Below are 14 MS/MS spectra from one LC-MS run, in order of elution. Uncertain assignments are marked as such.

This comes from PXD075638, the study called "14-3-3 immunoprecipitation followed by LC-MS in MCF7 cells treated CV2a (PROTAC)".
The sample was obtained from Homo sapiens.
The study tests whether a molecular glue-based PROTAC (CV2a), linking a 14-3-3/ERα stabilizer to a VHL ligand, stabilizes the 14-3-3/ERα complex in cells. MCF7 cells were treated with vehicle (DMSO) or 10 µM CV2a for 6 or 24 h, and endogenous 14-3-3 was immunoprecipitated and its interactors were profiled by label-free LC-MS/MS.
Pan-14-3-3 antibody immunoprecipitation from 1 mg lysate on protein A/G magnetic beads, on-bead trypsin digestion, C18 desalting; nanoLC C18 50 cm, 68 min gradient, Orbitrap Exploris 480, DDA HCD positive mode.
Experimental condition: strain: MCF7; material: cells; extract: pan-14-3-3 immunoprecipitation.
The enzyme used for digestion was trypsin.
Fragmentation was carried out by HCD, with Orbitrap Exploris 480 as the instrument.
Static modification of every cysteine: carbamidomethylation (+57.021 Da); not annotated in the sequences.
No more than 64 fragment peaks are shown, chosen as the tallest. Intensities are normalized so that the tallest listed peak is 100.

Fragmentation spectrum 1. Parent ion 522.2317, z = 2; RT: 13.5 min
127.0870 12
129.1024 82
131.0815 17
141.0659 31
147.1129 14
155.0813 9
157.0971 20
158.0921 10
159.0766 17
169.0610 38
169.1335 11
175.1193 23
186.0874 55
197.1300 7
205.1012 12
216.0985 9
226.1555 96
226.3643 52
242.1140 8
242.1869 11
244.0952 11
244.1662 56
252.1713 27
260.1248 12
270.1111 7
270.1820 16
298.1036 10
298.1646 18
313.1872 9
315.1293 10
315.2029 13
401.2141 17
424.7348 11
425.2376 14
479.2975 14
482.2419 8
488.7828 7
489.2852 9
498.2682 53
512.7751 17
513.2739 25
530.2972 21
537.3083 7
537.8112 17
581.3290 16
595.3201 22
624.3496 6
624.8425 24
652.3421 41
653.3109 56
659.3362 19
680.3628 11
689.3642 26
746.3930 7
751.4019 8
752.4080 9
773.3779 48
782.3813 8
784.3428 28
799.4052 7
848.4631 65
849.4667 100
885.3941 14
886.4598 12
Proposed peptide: SATMGNSYGR
Conf.: almost certain
Annotated peaks:
* 131.0815 = a2
* 141.0659 = b2-H2O
* 158.0921 = y1-NH3
* 159.0766 = b2
* 175.1193 = y1
* 242.1140 = b3-H2O
* 260.1248 = b3
* 482.2419 = y4
* 653.3109 = y6
* 784.3428 = y7
* 885.3941 = y8
Looks chimeric with: ANESSPKPVGPPPER, 3+, precursor 521.27. Ions: b2 186.0874, b3 315.1293, y3 401.2141, y4 498.2682, y5 595.3201, y6 652.3421, y8 848.4631

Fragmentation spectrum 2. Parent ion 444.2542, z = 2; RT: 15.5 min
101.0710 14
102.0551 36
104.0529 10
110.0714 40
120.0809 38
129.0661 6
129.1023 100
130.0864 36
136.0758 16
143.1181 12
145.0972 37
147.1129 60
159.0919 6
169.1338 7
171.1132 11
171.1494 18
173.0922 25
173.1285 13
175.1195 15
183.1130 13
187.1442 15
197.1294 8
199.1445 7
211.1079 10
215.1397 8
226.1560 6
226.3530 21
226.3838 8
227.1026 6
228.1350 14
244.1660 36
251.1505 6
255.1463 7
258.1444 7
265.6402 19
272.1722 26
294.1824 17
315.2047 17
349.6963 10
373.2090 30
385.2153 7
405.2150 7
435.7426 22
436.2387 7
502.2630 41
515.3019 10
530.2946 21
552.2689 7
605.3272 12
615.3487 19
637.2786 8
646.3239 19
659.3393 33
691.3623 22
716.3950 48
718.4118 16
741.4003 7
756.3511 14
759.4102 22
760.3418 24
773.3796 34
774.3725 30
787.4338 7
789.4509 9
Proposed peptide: KLCIPEK
Conf.: highly likely
Annotated peaks:
* 102.0551 = Imm-E
* 129.1023 = y1-H2O
* 130.0864 = y1-NH3
* 147.1129 = y1
* 258.1444 = y2-H2O
* 373.2090 = y3
* 435.7426 = precursor-NH3++
* 515.3019 = b4
* 646.3239 = y5
* 741.4003 = b6
* 759.4102 = y6

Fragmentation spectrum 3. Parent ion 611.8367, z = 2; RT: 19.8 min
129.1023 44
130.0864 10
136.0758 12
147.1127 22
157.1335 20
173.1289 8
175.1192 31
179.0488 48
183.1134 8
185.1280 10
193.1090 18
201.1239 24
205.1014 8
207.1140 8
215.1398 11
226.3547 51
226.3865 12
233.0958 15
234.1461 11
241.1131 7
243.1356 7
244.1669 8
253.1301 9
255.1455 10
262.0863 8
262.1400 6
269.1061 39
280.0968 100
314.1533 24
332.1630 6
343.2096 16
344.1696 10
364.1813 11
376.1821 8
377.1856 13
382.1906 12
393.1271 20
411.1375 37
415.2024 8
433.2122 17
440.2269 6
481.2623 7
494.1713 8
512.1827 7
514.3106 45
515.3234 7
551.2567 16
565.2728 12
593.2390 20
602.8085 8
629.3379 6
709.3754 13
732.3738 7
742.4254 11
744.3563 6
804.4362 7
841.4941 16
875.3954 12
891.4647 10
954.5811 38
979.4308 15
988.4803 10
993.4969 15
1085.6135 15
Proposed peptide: HMLVLDPNKR
Conf.: highly likely
Annotated peaks:
* 175.1192 = y1
* 241.1131 = a2
* 269.1061 = b2
* 364.1813 = b3-H2O
* 382.1906 = b3
* 481.2623 = b4
* 514.3106 = y4
* 629.3379 = y5
* 709.3754 = b6
* 742.4254 = y6
* 841.4941 = y7
* 954.5811 = y8
* 1085.6135 = y9

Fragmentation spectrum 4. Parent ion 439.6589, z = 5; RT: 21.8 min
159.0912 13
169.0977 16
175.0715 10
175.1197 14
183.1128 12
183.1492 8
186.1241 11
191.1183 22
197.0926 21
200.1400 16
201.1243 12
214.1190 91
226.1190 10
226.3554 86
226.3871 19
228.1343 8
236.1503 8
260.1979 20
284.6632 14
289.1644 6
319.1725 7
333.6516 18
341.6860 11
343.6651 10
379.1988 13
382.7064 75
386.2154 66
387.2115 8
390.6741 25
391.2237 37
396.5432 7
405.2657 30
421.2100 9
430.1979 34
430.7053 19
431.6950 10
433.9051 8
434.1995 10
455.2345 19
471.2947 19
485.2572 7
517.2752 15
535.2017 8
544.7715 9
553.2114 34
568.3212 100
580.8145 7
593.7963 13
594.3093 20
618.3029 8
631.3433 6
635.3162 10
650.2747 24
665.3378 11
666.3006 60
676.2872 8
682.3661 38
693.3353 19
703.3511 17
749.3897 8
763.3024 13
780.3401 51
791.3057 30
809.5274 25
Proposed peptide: AFNKPHLANGHVVPIKPQVK
Conf.: about even
Annotated peaks:
* 191.1183 = a2
* 236.1503 = y4++
* 396.5432 = b11+++
* 405.2657 = y7++
* 471.2947 = y4
* 594.3093 = b11++
* 809.5274 = y7

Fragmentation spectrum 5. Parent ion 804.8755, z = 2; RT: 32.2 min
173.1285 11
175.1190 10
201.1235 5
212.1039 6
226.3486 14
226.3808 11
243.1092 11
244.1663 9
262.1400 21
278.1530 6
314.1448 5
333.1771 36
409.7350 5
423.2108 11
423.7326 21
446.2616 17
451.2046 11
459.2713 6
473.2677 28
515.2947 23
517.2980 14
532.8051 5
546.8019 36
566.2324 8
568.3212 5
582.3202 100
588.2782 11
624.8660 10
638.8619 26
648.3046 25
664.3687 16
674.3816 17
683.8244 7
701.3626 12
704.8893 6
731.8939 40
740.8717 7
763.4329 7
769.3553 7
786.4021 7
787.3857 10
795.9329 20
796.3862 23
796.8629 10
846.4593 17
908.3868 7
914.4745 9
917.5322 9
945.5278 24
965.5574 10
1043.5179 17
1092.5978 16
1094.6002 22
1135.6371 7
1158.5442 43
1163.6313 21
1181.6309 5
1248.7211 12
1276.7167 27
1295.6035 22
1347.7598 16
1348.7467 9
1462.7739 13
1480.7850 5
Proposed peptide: AGNAHDENVLSYYR
Conf.: almost certain
Annotated peaks:
* 175.1190 = y1
* 243.1092 = b3
* 314.1448 = b4
* 423.2108 = a5
* 451.2046 = b5
* 566.2324 = b6
* 588.2782 = y4
* 648.3046 = y10++
* 683.8244 = y11++
* 701.3626 = y5
* 769.3553 = y13++
* 908.3868 = b9
* 914.4745 = y7
* 1043.5179 = y8
* 1158.5442 = y9
* 1295.6035 = y10
Looks chimeric with: SLGTRPPHVFAIADK, 2+, precursor 804.94. Ions: b2 201.1235, y2 262.1400, y3 333.1771, y4 446.2616, b5 515.2947, y5 517.2980, y6 664.3687, y7 763.4329, b8 846.4593, b9 945.5278, b10 1092.5978, y10 1094.6002, b11 1163.6313, b12 1276.7167, b13 1347.7598, b14 1462.7739

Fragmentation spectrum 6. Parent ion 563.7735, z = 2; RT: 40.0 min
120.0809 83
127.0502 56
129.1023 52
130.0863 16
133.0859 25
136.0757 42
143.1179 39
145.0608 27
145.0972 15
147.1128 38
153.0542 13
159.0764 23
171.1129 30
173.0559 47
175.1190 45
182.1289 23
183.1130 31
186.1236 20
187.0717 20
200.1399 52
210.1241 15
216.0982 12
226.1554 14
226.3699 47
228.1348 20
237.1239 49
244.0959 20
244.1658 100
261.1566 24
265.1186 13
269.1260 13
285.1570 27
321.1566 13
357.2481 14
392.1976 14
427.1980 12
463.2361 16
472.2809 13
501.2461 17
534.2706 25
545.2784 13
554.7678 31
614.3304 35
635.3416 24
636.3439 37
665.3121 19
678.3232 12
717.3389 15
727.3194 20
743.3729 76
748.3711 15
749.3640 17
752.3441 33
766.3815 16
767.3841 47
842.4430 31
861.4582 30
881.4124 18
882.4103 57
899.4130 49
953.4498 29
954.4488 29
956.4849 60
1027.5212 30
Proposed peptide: QVFSMAAMNK
Conf.: almost certain
Annotated peaks:
* 120.0809 = Imm-F
* 129.1023 = y1-H2O
* 130.0863 = y1-NH3
* 147.1128 = y1
* 200.1399 = a2
* 210.1241 = b2-H2O
* 228.1348 = b2
* 261.1566 = y2
* 392.1976 = y3
* 463.2361 = y4
* 534.2706 = y5
* 554.7678 = precursor-H2O++
* 665.3121 = y6
* 717.3389 = b7-H2O
* 752.3441 = y7
* 899.4130 = y8
Looks chimeric with: VANVELYYR, 2+, precursor 563.80. Ions: b2 171.1129, y1 175.1190, b3 285.1570, y3 501.2461, y4 614.3304, y5 743.3729, y6 842.4430, y7 956.4849, y8 1027.5212

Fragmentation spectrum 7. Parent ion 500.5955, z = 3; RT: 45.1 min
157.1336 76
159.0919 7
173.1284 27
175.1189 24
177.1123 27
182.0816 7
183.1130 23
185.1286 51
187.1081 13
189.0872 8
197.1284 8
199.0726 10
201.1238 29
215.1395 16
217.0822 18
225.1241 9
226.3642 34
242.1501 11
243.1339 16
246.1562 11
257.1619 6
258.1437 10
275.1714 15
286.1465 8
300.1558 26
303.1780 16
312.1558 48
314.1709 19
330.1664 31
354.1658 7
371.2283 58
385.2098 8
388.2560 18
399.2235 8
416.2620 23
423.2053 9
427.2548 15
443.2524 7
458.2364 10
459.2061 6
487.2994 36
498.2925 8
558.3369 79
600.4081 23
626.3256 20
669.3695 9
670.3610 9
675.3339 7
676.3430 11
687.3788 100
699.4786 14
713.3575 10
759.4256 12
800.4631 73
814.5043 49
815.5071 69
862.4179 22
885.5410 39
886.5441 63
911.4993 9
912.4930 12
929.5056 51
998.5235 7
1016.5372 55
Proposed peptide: ALSSDSILSPAPDAR
Conf.: highly likely
Annotated peaks:
* 157.1336 = a2
* 175.1189 = y1
* 185.1286 = b2
* 246.1562 = y2
* 458.2364 = y4
* 626.3256 = y6
* 713.3575 = y7
Looks chimeric with: IADVVLLQK, 2+, precursor 499.82. Ions: y2 275.1714, b3 300.1558, y3 388.2560, b4 399.2235, b5 498.2925, y5 600.4081, y6 699.4786, y7 814.5043, y8 885.5410

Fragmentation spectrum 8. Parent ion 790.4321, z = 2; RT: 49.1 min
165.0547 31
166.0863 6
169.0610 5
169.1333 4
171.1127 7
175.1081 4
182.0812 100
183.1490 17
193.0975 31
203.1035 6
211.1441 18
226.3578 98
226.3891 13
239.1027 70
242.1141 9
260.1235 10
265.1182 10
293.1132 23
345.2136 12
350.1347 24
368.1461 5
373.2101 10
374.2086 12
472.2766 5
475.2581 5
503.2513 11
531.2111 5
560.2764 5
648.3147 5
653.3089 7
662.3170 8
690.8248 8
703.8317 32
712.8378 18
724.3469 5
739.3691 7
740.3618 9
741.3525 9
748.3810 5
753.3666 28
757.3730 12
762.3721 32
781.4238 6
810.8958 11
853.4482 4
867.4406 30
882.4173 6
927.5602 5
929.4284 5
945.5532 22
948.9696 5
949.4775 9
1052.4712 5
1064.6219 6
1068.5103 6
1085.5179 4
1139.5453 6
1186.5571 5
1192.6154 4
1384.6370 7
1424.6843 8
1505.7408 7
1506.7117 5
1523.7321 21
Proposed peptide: ELCLHAAQGLVQLK
Conf.: highly likely
Annotated peaks:
* 653.3089 = b5
* 724.3469 = b6
* 781.4238 = precursor-H2O++
* 927.5602 = y9
* 1064.6219 = y10
* 1192.6154 = b11

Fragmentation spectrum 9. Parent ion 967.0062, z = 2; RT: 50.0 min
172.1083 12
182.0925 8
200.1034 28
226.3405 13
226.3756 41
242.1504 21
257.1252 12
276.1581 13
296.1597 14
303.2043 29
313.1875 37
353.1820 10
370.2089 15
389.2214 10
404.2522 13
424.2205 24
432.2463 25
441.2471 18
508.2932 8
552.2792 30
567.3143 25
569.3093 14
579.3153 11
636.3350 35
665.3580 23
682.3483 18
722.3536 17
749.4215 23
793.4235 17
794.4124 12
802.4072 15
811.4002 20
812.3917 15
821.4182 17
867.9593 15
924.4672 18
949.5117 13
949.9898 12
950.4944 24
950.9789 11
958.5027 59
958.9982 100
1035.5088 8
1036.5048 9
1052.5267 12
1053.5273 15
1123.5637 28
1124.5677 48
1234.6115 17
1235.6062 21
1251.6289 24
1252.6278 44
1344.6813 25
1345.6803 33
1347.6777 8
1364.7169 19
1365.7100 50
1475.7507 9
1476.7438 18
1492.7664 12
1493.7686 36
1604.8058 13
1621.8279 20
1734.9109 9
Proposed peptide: QALQQLQAQLEDYKEK
Conf.: almost certain
Annotated peaks:
* 172.1083 = a2
* 182.0925 = b2-H2O
* 200.1034 = b2
* 276.1581 = y2
* 296.1597 = b3-NH3
* 313.1875 = b3
* 370.2089 = internal LQQ
* 404.2522 = y3
* 424.2205 = b4-NH3
* 441.2471 = b4
* 552.2792 = b5-NH3
* 567.3143 = y4
* 569.3093 = b5
* 665.3580 = b6-NH3
* 682.3483 = y5
* 793.4235 = b7-NH3
* 802.4072 = y13-NH3++
* 924.4672 = y7
* 958.5027 = precursor-NH3++
* 958.9982 = precursor-NH3++ isotope
* 1035.5088 = y8-NH3
* 1036.5048 = y8-NH3 isotope
* 1052.5267 = y8
* 1053.5273 = y8 isotope
* 1123.5637 = y9
* 1234.6115 = y10-NH3
* 1235.6062 = y10-NH3 isotope
* 1251.6289 = y10
* 1347.6777 = y11-NH3
* 1364.7169 = y11
* 1475.7507 = y12-NH3
* 1492.7664 = y12

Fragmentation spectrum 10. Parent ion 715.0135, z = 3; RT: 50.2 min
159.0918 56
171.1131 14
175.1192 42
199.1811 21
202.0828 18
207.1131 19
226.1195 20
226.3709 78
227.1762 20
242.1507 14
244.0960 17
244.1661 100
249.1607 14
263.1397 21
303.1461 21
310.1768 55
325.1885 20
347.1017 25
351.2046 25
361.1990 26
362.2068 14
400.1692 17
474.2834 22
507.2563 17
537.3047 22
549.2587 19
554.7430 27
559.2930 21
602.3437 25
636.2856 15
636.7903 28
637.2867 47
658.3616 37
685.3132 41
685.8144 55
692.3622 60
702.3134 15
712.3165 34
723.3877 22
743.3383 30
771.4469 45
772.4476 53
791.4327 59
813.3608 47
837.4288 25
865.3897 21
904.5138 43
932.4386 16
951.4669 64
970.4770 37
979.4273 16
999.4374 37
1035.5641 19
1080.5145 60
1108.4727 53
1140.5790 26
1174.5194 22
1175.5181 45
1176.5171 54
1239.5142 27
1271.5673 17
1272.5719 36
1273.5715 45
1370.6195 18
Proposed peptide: KTCNPTYNEMLVYDGIPK
Conf.: highly likely
Annotated peaks:
* 244.1661 = y2
* 554.7430 = b9++
* 692.3622 = y6
* 791.4327 = y7
* 865.3897 = b7
* 904.5138 = y8
* 979.4273 = b8
* 1035.5641 = y9
* 1108.4727 = b9
* 1239.5142 = b10
Looks chimeric with: GGSFENNWNIYK, 2+, precursor 714.83. Ions: b3 202.0828, y2 310.1768, y4 537.3047, y5 723.3877, y6 837.4288, y7 951.4669, y8 1080.5145

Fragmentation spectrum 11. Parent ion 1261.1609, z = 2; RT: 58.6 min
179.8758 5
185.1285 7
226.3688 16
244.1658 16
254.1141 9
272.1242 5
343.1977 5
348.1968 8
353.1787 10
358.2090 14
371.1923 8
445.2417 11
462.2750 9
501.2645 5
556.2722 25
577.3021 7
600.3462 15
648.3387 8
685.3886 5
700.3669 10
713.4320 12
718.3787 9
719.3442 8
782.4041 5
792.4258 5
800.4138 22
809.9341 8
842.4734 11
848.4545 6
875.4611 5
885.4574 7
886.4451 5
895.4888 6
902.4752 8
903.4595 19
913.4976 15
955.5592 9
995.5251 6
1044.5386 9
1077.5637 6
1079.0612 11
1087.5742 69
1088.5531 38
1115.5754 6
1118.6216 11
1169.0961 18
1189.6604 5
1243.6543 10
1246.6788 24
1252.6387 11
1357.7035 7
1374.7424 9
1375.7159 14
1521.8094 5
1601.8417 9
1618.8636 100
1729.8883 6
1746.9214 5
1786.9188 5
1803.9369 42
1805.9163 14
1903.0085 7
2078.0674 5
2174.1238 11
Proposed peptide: ALYPSSVGQPFQGAYLEINKNPK
Conf.: almost certain
Annotated peaks:
* 185.1285 = b2
* 244.1658 = y2
* 254.1141 = internal PSS-H2O
* 272.1242 = internal PSS
* 358.2090 = y3
* 371.1923 = internal PSSV
* 445.2417 = b4
* 556.2722 = internal PSSVGQ
* 600.3462 = y5
* 700.3669 = b7-H2O
* 713.4320 = y6
* 718.3787 = b7
* 809.9341 = y14++
* 842.4734 = y7
* 875.4611 = a9
* 902.4752 = y16++
* 903.4595 = b9
* 955.5592 = y8
* 995.5251 = y18++
* 1079.0612 = y20-NH3++
* 1087.5742 = y20++
* 1118.6216 = y9
* 1169.0961 = y21++
* 1189.6604 = y10
* 1246.6788 = y11
* 1252.6387 = precursor-NH3++
* 1357.7035 = y12-NH3
* 1374.7424 = y12
* 1521.8094 = y13
* 1601.8417 = y14-NH3
* 1618.8636 = y14
* 1729.8883 = y15-NH3
* 1746.9214 = y15
* 1786.9188 = y16-NH3
* 1803.9369 = y16
* 1903.0085 = y17
* 2174.1238 = y20

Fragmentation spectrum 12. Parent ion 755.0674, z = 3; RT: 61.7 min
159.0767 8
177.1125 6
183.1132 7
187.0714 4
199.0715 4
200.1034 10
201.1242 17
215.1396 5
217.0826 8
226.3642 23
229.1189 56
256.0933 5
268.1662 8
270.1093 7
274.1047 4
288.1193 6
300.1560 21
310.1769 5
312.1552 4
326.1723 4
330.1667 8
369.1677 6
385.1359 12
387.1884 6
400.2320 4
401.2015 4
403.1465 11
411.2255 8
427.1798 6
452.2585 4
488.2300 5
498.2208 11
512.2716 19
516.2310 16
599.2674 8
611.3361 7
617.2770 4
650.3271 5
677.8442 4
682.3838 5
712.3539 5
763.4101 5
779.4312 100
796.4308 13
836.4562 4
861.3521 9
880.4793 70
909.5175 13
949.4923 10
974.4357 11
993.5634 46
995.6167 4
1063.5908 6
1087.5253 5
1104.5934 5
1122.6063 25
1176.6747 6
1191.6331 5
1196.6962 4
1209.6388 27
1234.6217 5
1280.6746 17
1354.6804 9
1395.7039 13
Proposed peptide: RLDLPSNLPGLILSSEHCNK
Conf.: highly likely
Annotated peaks:
* 677.8442 = y12++
* 682.3838 = b6
* 796.4308 = b7
* 861.3521 = y7
* 909.5175 = b8
* 974.4357 = y8
* 1063.5908 = b10
* 1087.5253 = y9
* 1176.6747 = b11
* 1354.6804 = y12
Looks chimeric with: LCGEVWLSYPAGR, 2+, precursor 754.37. Ions: y4 400.2320, y6 650.3271, y7 763.4101, y8 949.4923, y11 1234.6217

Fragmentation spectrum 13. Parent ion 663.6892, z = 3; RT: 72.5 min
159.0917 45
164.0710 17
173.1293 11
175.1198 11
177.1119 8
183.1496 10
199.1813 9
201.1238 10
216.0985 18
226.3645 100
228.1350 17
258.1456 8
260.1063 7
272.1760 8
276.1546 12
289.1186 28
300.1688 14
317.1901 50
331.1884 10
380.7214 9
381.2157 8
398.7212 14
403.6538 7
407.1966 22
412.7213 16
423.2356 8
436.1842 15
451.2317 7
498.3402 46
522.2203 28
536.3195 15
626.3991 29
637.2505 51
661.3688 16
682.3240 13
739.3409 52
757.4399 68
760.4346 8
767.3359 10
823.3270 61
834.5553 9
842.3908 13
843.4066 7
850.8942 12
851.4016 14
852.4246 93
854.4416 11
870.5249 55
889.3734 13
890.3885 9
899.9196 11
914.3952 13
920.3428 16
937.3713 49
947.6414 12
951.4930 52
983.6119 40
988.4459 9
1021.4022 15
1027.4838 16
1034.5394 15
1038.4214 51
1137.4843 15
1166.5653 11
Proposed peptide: VQSSEMGTSVLIMQPILR
Conf.: highly likely
Annotated peaks:
* 175.1198 = y1
* 228.1350 = b2
* 498.3402 = y4
* 626.3991 = y5
* 757.4399 = y6
* 870.5249 = y7
* 889.3734 = b9-H2O
* 983.6119 = y8
* 988.4459 = b10-H2O

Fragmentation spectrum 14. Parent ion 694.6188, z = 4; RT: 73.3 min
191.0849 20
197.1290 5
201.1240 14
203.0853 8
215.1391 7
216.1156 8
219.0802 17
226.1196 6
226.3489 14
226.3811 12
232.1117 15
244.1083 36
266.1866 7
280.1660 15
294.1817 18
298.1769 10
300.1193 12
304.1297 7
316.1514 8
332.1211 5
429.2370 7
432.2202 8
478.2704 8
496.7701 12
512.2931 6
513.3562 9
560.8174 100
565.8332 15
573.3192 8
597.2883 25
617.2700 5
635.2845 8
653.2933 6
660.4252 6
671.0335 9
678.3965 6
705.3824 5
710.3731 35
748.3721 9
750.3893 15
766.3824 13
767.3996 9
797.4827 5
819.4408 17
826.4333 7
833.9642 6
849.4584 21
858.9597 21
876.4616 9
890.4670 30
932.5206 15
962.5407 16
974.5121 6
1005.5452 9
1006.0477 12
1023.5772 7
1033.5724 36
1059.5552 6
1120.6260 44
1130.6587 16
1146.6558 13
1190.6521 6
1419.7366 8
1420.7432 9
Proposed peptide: SMLSSFLPPVPSLPSDPPEHFPLRK
Conf.: highly likely
Annotated peaks:
* 191.0849 = a2
* 219.0802 = b2
* 280.1660 = internal PSL-H2O
* 294.1817 = internal PPV
* 298.1769 = internal PSL
* 300.1193 = internal PSD
* 478.2704 = internal PPVPS
* 512.2931 = y8++
* 513.3562 = y4
* 560.8174 = y9++
* 597.2883 = internal PSLPSD
* 635.2845 = b6-H2O
* 653.2933 = b6
* 660.4252 = y5
* 710.3731 = y12++
* 748.3721 = b7-H2O
* 766.3824 = b7
* 797.4827 = y6
* 858.9597 = y15++
* 1005.5452 = y18++
* 1006.0477 = y18++ isotope
* 1023.5772 = y8
* 1059.5552 = b10
* 1120.6260 = y9
* 1419.7366 = y12
* 1420.7432 = y12 isotope